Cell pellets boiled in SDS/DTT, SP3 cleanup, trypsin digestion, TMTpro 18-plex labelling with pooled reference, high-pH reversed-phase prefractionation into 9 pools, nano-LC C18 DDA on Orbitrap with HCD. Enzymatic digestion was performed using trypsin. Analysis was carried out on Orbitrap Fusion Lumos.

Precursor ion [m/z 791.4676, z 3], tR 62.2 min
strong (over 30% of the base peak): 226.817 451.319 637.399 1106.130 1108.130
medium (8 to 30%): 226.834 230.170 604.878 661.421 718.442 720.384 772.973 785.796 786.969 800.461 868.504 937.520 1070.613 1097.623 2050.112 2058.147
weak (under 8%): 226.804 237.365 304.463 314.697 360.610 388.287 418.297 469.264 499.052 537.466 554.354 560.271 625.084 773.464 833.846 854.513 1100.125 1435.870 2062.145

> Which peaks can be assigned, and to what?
[(418.297, "b1"), (451.319, "y1"), (469.264, "y4++"), (554.354, "b4++"), (604.878, "b5++"), (637.399, "y2"), (661.421, "b6++"), (718.442, "b7++"), (785.796, "precursor-NH3+++"), (786.969, "b8++"), (800.461, "y3"), (868.504, "b9++"), (937.520, "y4"), (1435.870, "b7")]

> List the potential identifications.
[TMTpro]-IK[TMTpro]QETLNHYWK[TMTpro], probability 99%